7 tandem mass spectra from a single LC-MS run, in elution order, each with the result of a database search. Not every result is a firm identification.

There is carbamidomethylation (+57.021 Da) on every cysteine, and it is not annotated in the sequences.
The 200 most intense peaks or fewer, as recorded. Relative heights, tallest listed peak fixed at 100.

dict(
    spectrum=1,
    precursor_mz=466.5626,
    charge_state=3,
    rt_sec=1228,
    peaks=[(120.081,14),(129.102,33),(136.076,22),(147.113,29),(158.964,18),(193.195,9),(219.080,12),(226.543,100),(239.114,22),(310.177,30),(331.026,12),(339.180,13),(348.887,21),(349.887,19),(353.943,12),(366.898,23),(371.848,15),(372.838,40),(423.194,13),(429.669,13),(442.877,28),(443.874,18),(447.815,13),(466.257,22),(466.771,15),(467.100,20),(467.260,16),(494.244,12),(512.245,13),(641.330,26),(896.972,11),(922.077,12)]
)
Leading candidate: THTTASSASMLYK [0.90]
Monoisotopic mass: 1396.6657 Da; Matched intensity: 26%; Bonds covered: 5 of 12
Labelled peaks:
129.10 → y1-H2O+
310.18 → y2+
147.11 → y1+
641.33 → y5+
239.11 → b2+
136.08 → Y immonium
512.25 → b5+

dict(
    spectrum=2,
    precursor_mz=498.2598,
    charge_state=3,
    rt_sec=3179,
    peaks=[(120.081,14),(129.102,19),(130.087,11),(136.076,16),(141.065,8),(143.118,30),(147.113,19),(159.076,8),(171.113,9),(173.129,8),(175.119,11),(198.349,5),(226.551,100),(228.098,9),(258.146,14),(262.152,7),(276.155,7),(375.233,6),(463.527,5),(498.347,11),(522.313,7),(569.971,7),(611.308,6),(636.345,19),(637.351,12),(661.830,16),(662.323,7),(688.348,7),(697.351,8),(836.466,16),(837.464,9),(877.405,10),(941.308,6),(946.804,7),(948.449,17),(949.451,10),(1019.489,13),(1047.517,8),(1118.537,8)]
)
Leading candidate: VATERDFLDAVEK [0.99]
Monoisotopic mass: 1491.7569 Da; Matched intensity: 34%; Bonds covered: 7 of 12
Labelled peaks:
143.12 → a2+
129.10 → y1-H2O+
147.11 → y1+
661.83 → y11++
120.08 → F immonium
258.15 → y2-H2O+
130.09 → y1-NH3+
171.11 → b2+
1047.52 → b9+
1118.54 → b10+
697.35 → y12++
688.35 → y12-H2O++
276.16 → y2+
611.31 → y10++

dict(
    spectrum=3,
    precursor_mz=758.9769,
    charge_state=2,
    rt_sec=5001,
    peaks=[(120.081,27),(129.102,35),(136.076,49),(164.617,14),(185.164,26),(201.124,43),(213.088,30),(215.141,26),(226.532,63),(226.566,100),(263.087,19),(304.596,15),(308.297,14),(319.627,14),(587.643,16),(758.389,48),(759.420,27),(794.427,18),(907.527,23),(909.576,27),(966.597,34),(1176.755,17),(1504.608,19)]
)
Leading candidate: VLAGPLGPSLAPAILK [0.60]
Labelled peaks:
129.10 → y1-H2O+
966.60 → y10+
909.58 → y9+
185.16 → a2+
1176.76 → y12+

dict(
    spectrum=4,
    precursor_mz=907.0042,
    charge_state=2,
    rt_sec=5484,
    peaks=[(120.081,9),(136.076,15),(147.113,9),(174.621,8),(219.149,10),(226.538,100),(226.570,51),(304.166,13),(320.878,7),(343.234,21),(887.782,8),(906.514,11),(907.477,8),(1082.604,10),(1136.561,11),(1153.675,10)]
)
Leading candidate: VFGLGWAAEVGGQVVPVK [0.90]
Monoisotopic mass: 1811.9934 Da; Matched intensity: 24%; Bonds covered: 4 of 17
Labelled peaks:
343.23 → y3+
304.17 → b3+
1153.68 → y12+
219.15 → a2+
120.08 → F immonium
147.11 → y1+

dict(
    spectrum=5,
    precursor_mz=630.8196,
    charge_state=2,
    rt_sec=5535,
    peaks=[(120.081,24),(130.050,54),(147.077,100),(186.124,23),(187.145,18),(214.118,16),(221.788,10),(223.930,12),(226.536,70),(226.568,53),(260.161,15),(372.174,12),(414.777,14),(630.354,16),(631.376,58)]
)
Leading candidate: NVSSEIEELIQ [0.90]
Monoisotopic mass: 1259.6245 Da; Matched intensity: 45%; Bonds covered: 3 of 10
Labelled peaks:
147.08 → y1+
130.05 → y1-NH3+
186.12 → a2+
214.12 → b2+
260.16 → y2+
372.17 → internal EIE

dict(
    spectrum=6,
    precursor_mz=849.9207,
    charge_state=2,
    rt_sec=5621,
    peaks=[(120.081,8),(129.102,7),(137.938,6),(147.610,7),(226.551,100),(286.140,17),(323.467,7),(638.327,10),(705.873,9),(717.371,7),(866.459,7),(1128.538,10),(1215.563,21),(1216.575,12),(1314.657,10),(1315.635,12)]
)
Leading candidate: GDIVVSDFLDSVGGYR [0.90]
Monoisotopic mass: 1697.8261 Da; Matched intensity: 35%; Bonds covered: 5 of 15
Labelled peaks:
1215.56 → y11+
286.14 → b3+
1216.58 → y11+ M+1
1128.54 → y10+
638.33 → y6+
1314.66 → y12+
120.08 → F immonium

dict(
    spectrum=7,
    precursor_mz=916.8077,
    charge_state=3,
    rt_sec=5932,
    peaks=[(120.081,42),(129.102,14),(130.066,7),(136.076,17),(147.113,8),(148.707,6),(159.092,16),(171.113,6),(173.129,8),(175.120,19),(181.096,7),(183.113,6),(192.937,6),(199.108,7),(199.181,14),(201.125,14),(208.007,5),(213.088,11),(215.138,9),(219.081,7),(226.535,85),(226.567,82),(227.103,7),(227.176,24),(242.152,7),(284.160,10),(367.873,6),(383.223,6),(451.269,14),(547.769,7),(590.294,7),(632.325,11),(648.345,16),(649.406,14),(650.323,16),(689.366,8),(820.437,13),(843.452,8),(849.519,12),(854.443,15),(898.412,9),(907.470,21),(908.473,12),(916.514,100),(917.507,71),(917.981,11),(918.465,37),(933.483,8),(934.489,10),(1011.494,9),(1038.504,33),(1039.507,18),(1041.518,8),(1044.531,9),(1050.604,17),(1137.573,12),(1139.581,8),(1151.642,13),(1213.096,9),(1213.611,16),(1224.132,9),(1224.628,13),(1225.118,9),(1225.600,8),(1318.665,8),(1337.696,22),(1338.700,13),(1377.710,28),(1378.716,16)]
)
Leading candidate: LSTPTYGDLNHLVSIVMSGITTCLR [0.90]
Monoisotopic mass: 2747.3986 Da; Matched intensity: 24%; Bonds covered: 9 of 24
Labelled peaks:
1038.50 → y9+
1337.70 → y12+
907.47 → y8+
175.12 → y1+
1039.51 → y9+ M+1
136.08 → Y immonium
650.32 → y5+
201.13 → b2+
1224.63 → y22++ M+1
820.44 → y7+
1338.70 → y12+ M+1
908.47 → y8+ M+1
1137.57 → y10+
632.33 → y5-H2O+
284.16 → b3-H2O+
1224.13 → y22++
1041.52 → b20-NH3++
173.13 → a2+
183.11 → b2-H2O+

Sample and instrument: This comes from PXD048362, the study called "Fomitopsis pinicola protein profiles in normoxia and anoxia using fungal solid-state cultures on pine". This one is from Fomitopsis pinicola. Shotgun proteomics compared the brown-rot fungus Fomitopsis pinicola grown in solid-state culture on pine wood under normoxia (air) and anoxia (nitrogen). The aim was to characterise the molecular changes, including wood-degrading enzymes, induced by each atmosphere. Enzyme: trypsin. Which instrument? Orbitrap Exploris 480.